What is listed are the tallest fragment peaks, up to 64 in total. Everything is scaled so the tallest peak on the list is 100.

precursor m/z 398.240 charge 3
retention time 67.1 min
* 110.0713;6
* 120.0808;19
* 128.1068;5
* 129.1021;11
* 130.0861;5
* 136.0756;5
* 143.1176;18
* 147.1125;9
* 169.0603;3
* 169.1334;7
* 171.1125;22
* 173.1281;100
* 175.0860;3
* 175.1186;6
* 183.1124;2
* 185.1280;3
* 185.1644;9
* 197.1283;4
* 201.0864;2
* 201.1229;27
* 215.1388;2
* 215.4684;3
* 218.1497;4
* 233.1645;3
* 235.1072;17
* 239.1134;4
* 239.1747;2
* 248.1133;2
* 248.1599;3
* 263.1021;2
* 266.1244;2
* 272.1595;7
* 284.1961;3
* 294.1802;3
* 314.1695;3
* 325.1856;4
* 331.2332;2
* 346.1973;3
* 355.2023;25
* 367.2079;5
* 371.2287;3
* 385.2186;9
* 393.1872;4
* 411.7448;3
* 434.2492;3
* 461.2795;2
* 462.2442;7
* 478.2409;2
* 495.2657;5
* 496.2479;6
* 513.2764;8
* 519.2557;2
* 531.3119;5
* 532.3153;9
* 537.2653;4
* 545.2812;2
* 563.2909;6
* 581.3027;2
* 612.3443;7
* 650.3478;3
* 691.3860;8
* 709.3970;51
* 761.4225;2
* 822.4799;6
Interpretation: LGSPAVSPLPVR (confidence 75%)
What each peak is: 143.1176 is a2, 171.1125 is b2, 175.1186 is y1, 355.2023 is b4, 531.3119 is y11-H2O²⁺, 612.3443 is b7, 691.3860 is b8-H2O, 709.3970 is b8, 822.4799 is b9

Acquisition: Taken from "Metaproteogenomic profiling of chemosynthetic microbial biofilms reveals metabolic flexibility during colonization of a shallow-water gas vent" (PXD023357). Recorded for this sample: organism: microbial mat metagenome (Epsilon- and Gammaproteobacteria); material: filamentous microbial biofilm; setting: shallow-water marine gas vent, about 3 m depth; extract: total protein, Laemmli buffer and urea, in-gel trypsin digest; method: label-free nanoLC-MS/MS, C18, Q Exactive HF, data-dependent acquisition. The protease here was trypsin.